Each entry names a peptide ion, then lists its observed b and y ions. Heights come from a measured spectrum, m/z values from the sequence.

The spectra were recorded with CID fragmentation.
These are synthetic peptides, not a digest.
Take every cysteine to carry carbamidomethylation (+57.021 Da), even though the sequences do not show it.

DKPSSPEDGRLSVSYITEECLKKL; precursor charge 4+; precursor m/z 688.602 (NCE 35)
221.140, Intensität 74 y5+++
244.129, Intensität 1631 b2
251.192, Intensität 171 y4++
258.127, Intensität 368 b5++
260.197, Intensität 1437 y2
264.155, Intensität 43 y6+++
307.169, Intensität 78 y7+++
331.207, Intensität 464 y5++
341.182, Intensität 435 b3
357.168, Intensität 601 b10+++
371.174, Intensität 1234 b7++
388.292, Intensität 814 y3
395.728, Intensität 609 y6++
428.214, Intensität 510 b4
432.900, Intensität 217 y10+++
456.897, Intensität 243 b13+++
457.199, Intensität 243 b9++
460.250, Intensität 663 y7++
461.911, Intensität 458 y11+++
494.934, Intensität 393 y12+++
501.376, Intensität 1136 y4
510.773, Intensität 862 y8++
515.246, Intensität 572 b5
535.249, Intensität 529 b10++
540.262, Intensität 1113 b15+++
567.315, Intensität 1293 y9++
591.791, Intensität 618 b11++
611.639, Intensität 733 b17+++
612.299, Intensität 1636 b6
635.307, Intensität 988 b12++
648.847, Intensität 1548 y10++
654.653, Intensität 1065 b18+++
661.407, Intensität 8882 y5
671.022, Intensität 10000 y17+++
692.363, Intensität 173 y11++
697.667, Intensität 464 b19+++
728.357, Intensität 1371 b14++
741.341, Intensität 1396 b7
746.388, Intensität 1772 y19+++
751.011, Intensität 439 b20+++
775.398, Intensität 5059 y20+++
785.413, Intensität 1238 y13++
788.706, Intensität 1914 b21+++
790.449, Intensität 1783 y6
804.409, Intensität 6860 y21+++
809.889, Intensität 3721 b15++
831.404, Intensität 8794 b22+++
841.955, Intensität 1703 y14++
856.368, Intensität 6772 b8
866.431, Intensität 2358 b16++
879.458, Intensität 829 y23+++
913.390, Intensität 352 b9
916.955, Intensität 1218 b17++
919.492, Intensität 2603 y7
920.006, Intensität 2234 y15++
948.517, Intensität 2607 y16++
981.476, Intensität 840 b18++
1006.030, Intensität 571 y17++
1020.539, Intensität 2246 y8
1070.551, Intensität 284 y18++
1119.078, Intensität 2279 y19++
1126.013, Intensität 3203 b20++
1133.623, Intensität 680 y9
1162.594, Intensität 1404 y20++
1182.555, Intensität 2223 b21++
1182.575, Intensität 2223 b11
1206.110, Intensität 723 y21++
1246.602, Intensität 354 b22++
1254.636, Intensität 36 y22++
1296.687, Intensität 219 y10
1368.675, Intensität 15 b13
1383.719, Intensität 136 y11
1618.771, Intensität 32 b15

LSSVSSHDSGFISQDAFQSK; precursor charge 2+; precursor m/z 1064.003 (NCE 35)
362.203, Intensität 562 y3
387.224, Intensität 33 b4
474.256, Intensität 180 b5
479.217, Intensität 64 b10++
509.272, Intensität 1807 y4
552.751, Intensität 10 b11++
561.288, Intensität 81 b6
580.309, Intensität 4072 y5
609.293, Intensität 43 b12++
614.304, Intensität 90 y11++
657.820, Intensität 157 y12++
695.336, Intensität 2167 y6
698.347, Intensität 1132 b7
715.333, Intensität 112 y13++
774.352, Intensität 394 b15++
783.863, Intensität 882 y14++
809.871, Intensität 285 b16++
813.374, Intensität 4370 b8
823.394, Intensität 1125 y7
827.379, Intensität 1318 y15++
870.895, Intensität 3691 y16++
883.405, Intensität 599 b17++
900.406, Intensität 2031 b9
910.427, Intensität 10000 y8
920.429, Intensität 1895 y17++
947.434, Intensität 672 b18++
957.427, Intensität 1254 b10
963.945, Intensität 4070 y18++
990.950, Intensität 905 b19++
1007.461, Intensität 1523 y19++
1023.511, Intensität 3513 y9
1104.496, Intensität 3071 b11
1170.579, Intensität 1243 y10
1217.580, Intensität 6802 b12
1227.600, Intensität 2386 y11
1304.612, Intensität 893 b13
1314.632, Intensität 4795 y12
1429.659, Intensität 3938 y13
1432.670, Intensität 1320 b14
1547.697, Intensität 3777 b15
1566.718, Intensität 1808 y14
1618.734, Intensität 1631 b16
1653.750, Intensität 886 y15
1740.782, Intensität 1125 y16
1765.803, Intensität 1486 b17
1839.851, Intensität 12 y17
1893.861, Intensität 664 b18
1926.883, Intensität 34 y18
1980.893, Intensität 121 b19

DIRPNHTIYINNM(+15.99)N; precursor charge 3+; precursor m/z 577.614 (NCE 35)
193.113, Intensität 3 b3++
229.118, Intensität 304 b2
280.096, Intensität 494 y2
367.191, Intensität 162 b6++
385.219, Intensität 86 b3
394.139, Intensität 583 y3
417.714, Intensität 481 b7++
474.257, Intensität 1293 b8++
482.272, Intensität 80 b4
508.182, Intensität 723 y4
568.264, Intensität 711 y9++
596.315, Intensität 63 b5
612.330, Intensität 1780 b10++
621.266, Intensität 476 y5
625.285, Intensität 91 y10++
669.352, Intensität 3716 b11++
673.812, Intensität 116 y11++
726.373, Intensität 5190 b12++
733.374, Intensität 211 b6
751.862, Intensität 383 y12++
784.329, Intensität 352 y6
799.891, Intensität 10000 b13++
808.404, Intensität 117 y13++
834.422, Intensität 52 b7
897.413, Intensität 65 y7
947.506, Intensität 129 b8
998.461, Intensität 15 y8
1110.569, Intensität 30 b9
1223.653, Intensität 16 b10
1337.696, Intensität 4 b11
1346.616, Intensität 1 y11
1451.739, Intensität 4 b12

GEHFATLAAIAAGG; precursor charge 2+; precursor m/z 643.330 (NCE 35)
187.071, Intensität 37 b2
204.098, Intensität 365 y3
275.135, Intensität 1120 y4
324.130, Intensität 91 b3
388.219, Intensität 564 y5
414.206, Intensität 114 b8++
449.725, Intensität 590 b9++
459.256, Intensität 509 y6
471.199, Intensität 226 b4
506.267, Intensität 2893 b10++
530.293, Intensität 554 y7
541.785, Intensität 6055 b11++
542.236, Intensität 3438 b5
577.304, Intensität 10000 b12++
605.814, Intensität 5239 b13++
614.820, Intensität 718 y13++
744.425, Intensität 190 y9
756.367, Intensität 536 b7
815.462, Intensität 105 y10
827.405, Intensität 895 b8
898.442, Intensität 1937 b9
962.531, Intensität 42 y11
1011.526, Intensität 3970 b10
1082.563, Intensität 1665 b11
1099.589, Intensität 47 y12
1153.600, Intensität 92 b12
1210.621, Intensität 5 b13

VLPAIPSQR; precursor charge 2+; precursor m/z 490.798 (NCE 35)
175.119, Intensität 119 y1
213.160, Intensität 325 b2
244.135, Intensität 27 y4++
303.178, Intensität 18 y2
310.213, Intensität 46 b3
336.195, Intensität 13 y6++
381.250, Intensität 324 b4
384.722, Intensität 10000 y7++
390.210, Intensität 190 y3
487.262, Intensität 197 y4
494.334, Intensität 11 b5
591.386, Intensität 21 b6
600.346, Intensität 143 y5
671.383, Intensität 64 y6
678.419, Intensität 19 b7
768.436, Intensität 956 y7
806.477, Intensität 17 b8
881.520, Intensität 52 y8

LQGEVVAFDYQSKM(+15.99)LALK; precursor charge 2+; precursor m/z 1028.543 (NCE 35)
299.171, Intensität 220 b3
331.234, Intensität 673 y3
428.214, Intensität 769 b4
444.318, Intensität 616 y4
527.282, Intensität 1952 b5
549.305, Intensität 273 y9++
591.353, Intensität 1736 y5
626.351, Intensität 1493 b6
680.352, Intensität 561 y11++
697.388, Intensität 1271 b7
715.871, Intensität 853 y12++
719.448, Intensität 1318 y6
733.370, Intensität 793 b13++
765.405, Intensität 1190 y13++
806.480, Intensität 3855 y7
806.887, Intensität 3855 b14++
814.939, Intensität 1562 y14++
844.456, Intensität 2025 b8
863.429, Intensität 1017 b15++
879.461, Intensität 1404 y15++
898.948, Intensität 2170 b16++
907.971, Intensität 10000 y16++
934.539, Intensität 3567 y8
955.490, Intensität 980 b17++
959.483, Intensität 3337 b9
972.001, Intensität 1140 y17++
1097.602, Intensität 7402 y9
1122.547, Intensität 854 b10
1212.629, Intensität 5786 y10
1250.605, Intensität 821 b11
1337.637, Intensität 446 b12
1359.698, Intensität 8462 y11
1430.735, Intensität 9214 y12
1465.732, Intensität 2837 b13
1529.803, Intensität 3616 y13
1612.768, Intensität 459 b14
1628.872, Intensität 1077 y14
1725.852, Intensität 822 b15
1796.889, Intensität 1440 b16
1814.936, Intensität 730 y16

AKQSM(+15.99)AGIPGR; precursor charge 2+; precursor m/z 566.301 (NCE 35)
175.119, Intensität 649 y1
200.139, Intensität 962 b2
232.140, Intensität 211 y2
250.153, Intensität 22 y5++
281.636, Intensität 24 b5++
317.155, Intensität 32 b6++
328.198, Intensität 1079 b3
329.193, Intensität 10000 y3
359.189, Intensität 44 y7++
402.208, Intensität 124 b8++
402.705, Intensität 124 y8++
415.230, Intensität 206 b4
442.277, Intensität 801 y4
450.734, Intensität 83 b9++
466.735, Intensität 665 y9++
479.245, Intensität 69 b10++
499.299, Intensität 1986 y5
530.782, Intensität 1044 y10++
562.265, Intensität 17 b5
570.336, Intensität 489 y6
633.302, Intensität 539 b6
690.324, Intensität 316 b7
717.371, Intensität 724 y7
803.408, Intensität 6396 b8
804.403, Intensität 5264 y8
900.461, Intensität 181 b9
932.462, Intensität 3413 y9
957.482, Intensität 508 b10

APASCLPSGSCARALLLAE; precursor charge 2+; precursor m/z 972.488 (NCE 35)
327.166, Intensität 166 b4
332.182, Intensität 157 y3
445.266, Intensität 378 y4
487.197, Intensität 401 b5
552.298, Intensität 219 y10++
558.350, Intensität 157 y5
600.281, Intensität 1703 b6
624.324, Intensität 188 y12++
629.387, Intensität 192 y6
658.298, Intensität 680 b13++
693.816, Intensität 758 b14++
697.334, Intensität 217 b7
729.393, Intensität 581 y14++
750.358, Intensität 2141 b15++
784.366, Intensität 994 b8
785.488, Intensität 1309 y7
806.900, Intensität 6162 b16++
809.408, Intensität 532 y15++
841.387, Intensität 2246 b9
852.924, Intensität 592 y16++
856.525, Intensität 1760 y8
863.442, Intensität 9429 b17++
888.443, Intensität 768 y17++
898.961, Intensität 6455 b18++
928.419, Intensität 2021 b10
936.969, Intensität 1821 y18++
1016.556, Intensität 522 y9
1088.450, Intensität 333 b11
1103.588, Intensität 339 y10
1159.487, Intensität 464 b12
1160.609, Intensität 710 y11
1247.641, Intensität 645 y12
1315.588, Intensität 936 b13
1344.694, Intensität 10000 y13
1386.625, Intensität 386 b14
1457.778, Intensität 1041 y14
1499.709, Intensität 1099 b15
1612.793, Intensität 603 b16
1617.809, Intensität 508 y15
1704.841, Intensität 225 y16
1725.877, Intensität 40 b17
1775.878, Intensität 191 y17

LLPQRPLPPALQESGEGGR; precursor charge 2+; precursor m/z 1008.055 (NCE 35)
289.162, Intensität 359 y3
324.228, Intensität 42 b3
418.204, Intensität 78 y4
452.287, Intensität 61 b4
475.226, Intensität 288 y5
502.244, Intensität 102 y10++
506.819, Intensität 35 b9++
542.337, Intensität 55 b10++
550.770, Intensität 81 y11++
562.258, Intensität 3008 y6
599.297, Intensität 608 y12++
608.388, Intensität 1693 b5
655.839, Intensität 55 y13++
691.301, Intensität 330 y7
704.365, Intensität 114 y14++
705.441, Intensität 164 b6
727.430, Intensität 39 b13++
770.946, Intensität 103 b14++
782.416, Intensität 368 y15++
799.457, Intensität 114 b15++
818.525, Intensität 2246 b7
819.359, Intensität 1268 y8
863.978, Intensität 259 b16++
892.489, Intensität 233 b17++
915.577, Intensität 381 b8
932.443, Intensität 523 y9
951.513, Intensität 455 y18++
1003.480, Intensität 100 y10
1012.630, Intensität 68 b9
1083.667, Intensität 536 b10
1100.533, Intensität 534 y11
1196.751, Intensität 655 b11
1197.586, Intensität 5938 y12
1310.670, Intensität 288 y13
1324.810, Intensität 717 b12
1407.723, Intensität 10000 y14
1453.853, Intensität 3506 b13
1540.885, Intensität 281 b14
1563.824, Intensität 21 y15
1597.906, Intensität 262 b15
1726.949, Intensität 2455 b16
1783.970, Intensität 98 b17
1788.935, Intensität 76 y17
1840.992, Intensität 547 b18